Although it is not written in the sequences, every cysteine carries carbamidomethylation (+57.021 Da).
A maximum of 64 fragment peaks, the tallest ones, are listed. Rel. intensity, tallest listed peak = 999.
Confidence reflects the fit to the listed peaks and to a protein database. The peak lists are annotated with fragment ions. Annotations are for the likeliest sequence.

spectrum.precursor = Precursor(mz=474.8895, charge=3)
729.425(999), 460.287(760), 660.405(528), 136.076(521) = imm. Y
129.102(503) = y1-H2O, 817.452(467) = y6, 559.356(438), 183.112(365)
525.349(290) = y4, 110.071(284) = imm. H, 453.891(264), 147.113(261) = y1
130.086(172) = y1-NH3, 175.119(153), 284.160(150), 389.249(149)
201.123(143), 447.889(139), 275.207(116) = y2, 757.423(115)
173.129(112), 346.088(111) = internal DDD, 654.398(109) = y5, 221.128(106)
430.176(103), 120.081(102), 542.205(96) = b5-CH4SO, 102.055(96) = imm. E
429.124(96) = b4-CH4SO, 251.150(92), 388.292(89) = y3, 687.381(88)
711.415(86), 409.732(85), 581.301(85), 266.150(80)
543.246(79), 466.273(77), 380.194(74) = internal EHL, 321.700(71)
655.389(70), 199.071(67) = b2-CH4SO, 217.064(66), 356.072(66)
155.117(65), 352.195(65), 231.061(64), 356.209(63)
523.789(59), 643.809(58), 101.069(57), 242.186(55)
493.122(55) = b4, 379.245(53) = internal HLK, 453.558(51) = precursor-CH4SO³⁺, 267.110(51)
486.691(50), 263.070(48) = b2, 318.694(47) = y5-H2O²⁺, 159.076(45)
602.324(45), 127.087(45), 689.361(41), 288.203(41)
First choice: M(+15.99)DDDIYEHLKK, probability 99%
Modifications: oxidation on M1 | Formula: C61H95N15O22S | Monoisotopic mass: 1421.6497 Da | Taxon: Sordaria macrospora | Precursor neutral mass: 1421.647 Da | Residues the ladder does not order: M1-D2

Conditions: The sample material stems from Sordaria macrospora. Conditions of this sample: strain: R19027 (wild type); genotype: wild type; genome: PRJNA391581; material: mycelium; time: 7 days; medium: BMM liquid medium; method: trypsin digestion, pH 8. Protein cleavage by trypsin.